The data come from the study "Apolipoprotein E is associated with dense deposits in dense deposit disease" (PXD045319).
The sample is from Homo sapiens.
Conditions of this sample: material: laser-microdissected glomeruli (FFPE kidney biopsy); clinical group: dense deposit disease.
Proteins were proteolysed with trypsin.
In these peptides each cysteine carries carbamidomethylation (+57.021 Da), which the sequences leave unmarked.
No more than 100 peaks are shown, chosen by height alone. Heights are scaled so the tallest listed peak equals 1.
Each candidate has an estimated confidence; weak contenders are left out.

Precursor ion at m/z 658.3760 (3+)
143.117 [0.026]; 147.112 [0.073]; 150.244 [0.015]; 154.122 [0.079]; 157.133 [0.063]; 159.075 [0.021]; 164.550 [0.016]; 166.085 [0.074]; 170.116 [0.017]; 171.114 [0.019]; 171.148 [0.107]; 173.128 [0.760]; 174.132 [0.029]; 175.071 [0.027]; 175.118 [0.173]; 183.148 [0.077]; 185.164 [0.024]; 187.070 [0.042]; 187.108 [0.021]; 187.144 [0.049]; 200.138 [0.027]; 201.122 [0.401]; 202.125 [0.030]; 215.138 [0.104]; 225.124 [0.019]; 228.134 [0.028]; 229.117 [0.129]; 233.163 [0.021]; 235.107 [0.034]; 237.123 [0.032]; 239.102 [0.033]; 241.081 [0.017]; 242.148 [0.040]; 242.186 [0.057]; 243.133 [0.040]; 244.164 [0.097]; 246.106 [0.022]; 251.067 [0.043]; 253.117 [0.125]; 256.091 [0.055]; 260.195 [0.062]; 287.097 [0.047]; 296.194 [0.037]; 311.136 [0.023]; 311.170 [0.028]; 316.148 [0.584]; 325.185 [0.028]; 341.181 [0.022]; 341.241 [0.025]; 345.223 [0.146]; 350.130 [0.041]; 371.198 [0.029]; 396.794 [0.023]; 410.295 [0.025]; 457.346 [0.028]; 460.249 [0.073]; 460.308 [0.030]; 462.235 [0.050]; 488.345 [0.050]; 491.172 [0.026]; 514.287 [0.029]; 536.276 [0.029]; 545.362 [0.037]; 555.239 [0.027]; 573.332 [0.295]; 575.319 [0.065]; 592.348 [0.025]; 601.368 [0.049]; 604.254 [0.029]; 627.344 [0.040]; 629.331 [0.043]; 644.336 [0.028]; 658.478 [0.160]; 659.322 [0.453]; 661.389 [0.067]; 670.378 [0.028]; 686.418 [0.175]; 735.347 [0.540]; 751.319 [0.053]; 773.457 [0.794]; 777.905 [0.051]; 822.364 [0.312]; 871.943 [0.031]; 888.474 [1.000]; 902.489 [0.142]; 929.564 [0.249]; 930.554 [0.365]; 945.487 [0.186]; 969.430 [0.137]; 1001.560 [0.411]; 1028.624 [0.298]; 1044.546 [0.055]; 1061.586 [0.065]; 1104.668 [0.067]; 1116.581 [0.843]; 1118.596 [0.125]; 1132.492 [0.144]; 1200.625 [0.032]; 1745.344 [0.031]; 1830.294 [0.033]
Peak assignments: 147.112 [y1 +K], 260.195 [y2 +I], 187.144 [y3^2 +L], 545.362 [y5 +TA], 773.457 [y7 +ID], 929.564 [y8 +K(fo)], 1028.624 [y9 +V], 200.138 [b2 +KA], 462.235 [b4 +FD], 575.319 [b5 +I], 735.347 [b6 +C], 945.487 [b8 +PL], 1044.546 [b9 +V], 1200.625 [b10 +K(fo)], 242.186 [y2-H2O]
Sequences that fit:
1) KAFDICPLVK(fo)IDTALIK, 0.90
Mods: formylation on K10
Calculated monoisotopic mass: 1972.1067 Da
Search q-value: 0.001
Protein: Complement C5 (C5, P01031)
Organism: Homo sapiens